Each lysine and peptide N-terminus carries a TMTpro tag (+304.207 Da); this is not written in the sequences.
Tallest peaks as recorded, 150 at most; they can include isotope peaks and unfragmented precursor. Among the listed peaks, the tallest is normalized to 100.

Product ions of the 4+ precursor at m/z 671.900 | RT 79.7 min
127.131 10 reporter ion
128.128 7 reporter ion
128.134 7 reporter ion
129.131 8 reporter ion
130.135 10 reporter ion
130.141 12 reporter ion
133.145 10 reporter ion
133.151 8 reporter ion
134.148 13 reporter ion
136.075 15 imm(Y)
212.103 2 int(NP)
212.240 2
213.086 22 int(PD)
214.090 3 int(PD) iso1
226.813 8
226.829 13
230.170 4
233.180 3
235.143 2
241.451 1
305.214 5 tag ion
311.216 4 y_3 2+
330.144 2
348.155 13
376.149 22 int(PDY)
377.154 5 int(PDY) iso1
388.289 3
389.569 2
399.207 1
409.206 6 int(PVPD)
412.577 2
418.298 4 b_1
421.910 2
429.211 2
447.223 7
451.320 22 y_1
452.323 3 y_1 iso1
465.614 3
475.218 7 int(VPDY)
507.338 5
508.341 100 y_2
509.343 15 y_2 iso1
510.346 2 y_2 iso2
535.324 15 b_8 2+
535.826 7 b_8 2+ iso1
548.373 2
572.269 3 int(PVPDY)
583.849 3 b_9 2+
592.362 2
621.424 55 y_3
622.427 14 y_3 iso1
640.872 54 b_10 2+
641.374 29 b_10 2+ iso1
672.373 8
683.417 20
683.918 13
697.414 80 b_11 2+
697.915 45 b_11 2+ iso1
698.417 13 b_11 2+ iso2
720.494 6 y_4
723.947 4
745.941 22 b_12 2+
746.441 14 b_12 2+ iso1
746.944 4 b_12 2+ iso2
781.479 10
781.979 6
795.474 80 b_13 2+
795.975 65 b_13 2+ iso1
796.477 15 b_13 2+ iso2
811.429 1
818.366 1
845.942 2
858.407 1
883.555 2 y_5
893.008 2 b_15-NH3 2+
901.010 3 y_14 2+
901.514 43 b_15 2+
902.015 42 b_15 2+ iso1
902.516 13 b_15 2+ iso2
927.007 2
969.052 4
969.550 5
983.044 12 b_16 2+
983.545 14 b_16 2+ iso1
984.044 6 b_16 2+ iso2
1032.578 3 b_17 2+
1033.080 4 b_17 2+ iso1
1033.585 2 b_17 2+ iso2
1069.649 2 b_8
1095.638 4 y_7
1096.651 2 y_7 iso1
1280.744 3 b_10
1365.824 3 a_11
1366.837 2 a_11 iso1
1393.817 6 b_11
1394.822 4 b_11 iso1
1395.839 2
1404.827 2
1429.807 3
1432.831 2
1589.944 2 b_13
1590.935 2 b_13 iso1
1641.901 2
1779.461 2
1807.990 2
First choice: LGVGRPANPNIPVPDYVLGK - very high
Elemental formula: C111[13C]14H204N28[15N]4O32
Protein: Peptidyl-tRNA hydrolase (pth, Q6MJR3)
Protein positions: 131-150
Protein's organism: Bdellovibrio bacteriovorus
Observed mass: 2683.571 Da
Order not fixed by the main ion series: G2-P6, A7-N8, P14-D15

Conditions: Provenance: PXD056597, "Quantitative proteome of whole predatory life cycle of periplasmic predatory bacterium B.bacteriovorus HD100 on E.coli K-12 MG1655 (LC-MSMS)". Taxon: Bdellovibrio bacteriovorus HD100. The study measures the proteome of the predatory bacterium Bdellovibrio bacteriovorus HD100 across its whole predatory life cycle on Escherichia coli K-12 MG1655 prey, sampling from 15 min to 7 h after mixing, plus attack-phase predator and prey-only controls. Each biological replicate (five in total) was TMTpro 18-plex labelled with a pooled reference, then fractionated at high pH before LC-MS/MS. Sample details: strain: HD100 and K-12 MG1655; material: cell pellet; genotype: wild type; medium: Ca/HEPES buffer. The proteins were cleaved with trypsin. The mass spectrometer was Orbitrap Fusion Lumos.